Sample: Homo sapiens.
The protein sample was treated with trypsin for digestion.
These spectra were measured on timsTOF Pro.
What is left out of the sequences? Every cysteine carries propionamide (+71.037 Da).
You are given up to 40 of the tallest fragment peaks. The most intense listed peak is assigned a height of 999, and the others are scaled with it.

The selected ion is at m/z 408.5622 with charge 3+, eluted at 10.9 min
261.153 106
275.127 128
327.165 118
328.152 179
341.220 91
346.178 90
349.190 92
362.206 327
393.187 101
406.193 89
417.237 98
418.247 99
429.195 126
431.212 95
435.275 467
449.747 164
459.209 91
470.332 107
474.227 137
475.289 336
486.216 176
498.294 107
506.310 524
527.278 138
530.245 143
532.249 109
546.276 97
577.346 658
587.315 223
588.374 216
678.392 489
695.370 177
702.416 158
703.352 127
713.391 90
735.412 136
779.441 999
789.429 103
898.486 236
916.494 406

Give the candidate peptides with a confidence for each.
{"VAHHTTAAFIR": "confident"}

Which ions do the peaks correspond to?
779.441  y7
577.346  y5
506.310  y4
678.392  y6
435.275  y3
916.494  y8
898.486  y8-H2O
449.747  y8-H2O 2+
527.278  y9 2+
275.127  internal HH
418.247  y3-NH3
546.276  b5

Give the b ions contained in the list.
b5.

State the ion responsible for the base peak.
m/z 779.441 is due to y7, that is, the last 7 residues (TTAAFIR), charge 1+.

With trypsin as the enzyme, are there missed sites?
Missed cleavages: none.

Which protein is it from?
26S proteasome regulatory subunit 6B (PSMC4, P43686), residues 219 to 229.